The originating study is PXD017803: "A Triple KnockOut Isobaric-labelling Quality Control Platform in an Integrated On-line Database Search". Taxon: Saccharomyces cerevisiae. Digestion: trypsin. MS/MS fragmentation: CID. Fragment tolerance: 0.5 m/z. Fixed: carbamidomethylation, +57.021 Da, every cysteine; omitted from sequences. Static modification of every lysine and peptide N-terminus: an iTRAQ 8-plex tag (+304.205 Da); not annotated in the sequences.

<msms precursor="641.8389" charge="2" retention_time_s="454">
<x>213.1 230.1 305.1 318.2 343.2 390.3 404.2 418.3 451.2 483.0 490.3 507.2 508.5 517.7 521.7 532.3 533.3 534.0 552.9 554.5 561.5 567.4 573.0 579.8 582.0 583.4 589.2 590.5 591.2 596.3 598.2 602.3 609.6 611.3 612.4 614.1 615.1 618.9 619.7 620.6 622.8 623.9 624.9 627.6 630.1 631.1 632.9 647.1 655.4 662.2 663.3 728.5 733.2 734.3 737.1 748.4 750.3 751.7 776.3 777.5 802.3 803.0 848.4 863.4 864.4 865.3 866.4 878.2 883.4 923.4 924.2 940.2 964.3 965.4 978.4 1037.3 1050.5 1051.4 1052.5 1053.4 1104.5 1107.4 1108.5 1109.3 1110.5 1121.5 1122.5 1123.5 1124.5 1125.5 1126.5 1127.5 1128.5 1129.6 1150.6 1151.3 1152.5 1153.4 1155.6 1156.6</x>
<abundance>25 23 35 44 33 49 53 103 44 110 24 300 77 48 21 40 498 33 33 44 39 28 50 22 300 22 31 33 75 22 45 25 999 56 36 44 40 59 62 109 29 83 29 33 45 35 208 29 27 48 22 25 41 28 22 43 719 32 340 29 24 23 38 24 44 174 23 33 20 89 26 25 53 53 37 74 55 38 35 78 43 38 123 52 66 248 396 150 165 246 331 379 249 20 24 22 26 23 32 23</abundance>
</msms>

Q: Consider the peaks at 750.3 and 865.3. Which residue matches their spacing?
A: Spacing 115.0 -> aspartate (D), residue mass 115.0.

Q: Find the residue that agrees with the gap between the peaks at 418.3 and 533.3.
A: The residue matching the gap of 115.0 is aspartate (D), residue mass 115.0.

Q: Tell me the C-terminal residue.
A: That is arginine (R).

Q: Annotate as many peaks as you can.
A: 343.2 [y3-17]; 390.3 [a1]; 418.3 [b1]; 507.2 [y4]; 533.3 [b2]; 632.9 [precursor-18^2+]; 750.3 [y6]; 776.3 [b4]; 865.3 [y7]; 866.4 [y7 13C]; 923.4 [b5]; 1108.5 [b7]; 1109.3 [b7 13C]

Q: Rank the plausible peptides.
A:
- IDNEFNAR (99%)